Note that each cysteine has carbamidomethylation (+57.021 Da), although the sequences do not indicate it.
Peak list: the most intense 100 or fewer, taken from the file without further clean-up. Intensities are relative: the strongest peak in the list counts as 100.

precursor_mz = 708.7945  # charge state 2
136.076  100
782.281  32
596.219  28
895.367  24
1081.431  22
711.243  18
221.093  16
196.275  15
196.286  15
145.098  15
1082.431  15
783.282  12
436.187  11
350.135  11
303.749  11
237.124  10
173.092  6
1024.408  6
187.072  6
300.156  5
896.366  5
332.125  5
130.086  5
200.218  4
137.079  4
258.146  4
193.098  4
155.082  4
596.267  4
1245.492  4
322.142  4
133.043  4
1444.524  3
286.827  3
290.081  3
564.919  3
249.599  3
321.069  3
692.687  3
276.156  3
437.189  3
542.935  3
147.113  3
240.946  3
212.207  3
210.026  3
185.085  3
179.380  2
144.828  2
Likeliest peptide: ATYGELADCCEK, very strong, 99%
PTMs: only the fixed ones | Chemical formula: C57H89N15O23S2 | Calculated monoisotopic mass: 1415.5697 Da | Share of listed intensity explained: 79% | Bond coverage: 10 of 11 | From protein: Albumin (ALB, P35747) | Protein positions: 106-117 | Protein's organism: Equus caballus | Precursor neutral mass: 1415.574 Da | Residues whose order the peaks leave open: A1-T2
Ion assignments:
y1-17	130.086
immonium C(cam)	133.043
immonium Y	136.076
immonium Y 13C	137.079
a2	145.098
y1	147.113
b2-18	155.082
b2	173.092
internal-GE	187.072
internal-YG-28	193.098
internal-YG	221.093
y2-18	258.146
y2	276.156
internal-CE	290.081
internal-GEL	300.156
internal-CC	321.069
internal-TYG	322.142
internal-YGE-18	332.125
internal-YGE	350.135
y3	436.187
y3 13C	437.189
y4	596.219
y5	711.243
y6	782.281
y6 13C	783.282
y7	895.367
y7 13C	896.366
y8	1024.408
y9	1081.431
y9 13C	1082.431

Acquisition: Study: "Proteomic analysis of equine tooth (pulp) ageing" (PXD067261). Sample organism: Equus caballus. The sample: material: dental pulp of cheek tooth; extract: guanidine hydrochloride extract. The protease used was trypsin. Analysis was carried out on Q Exactive HF.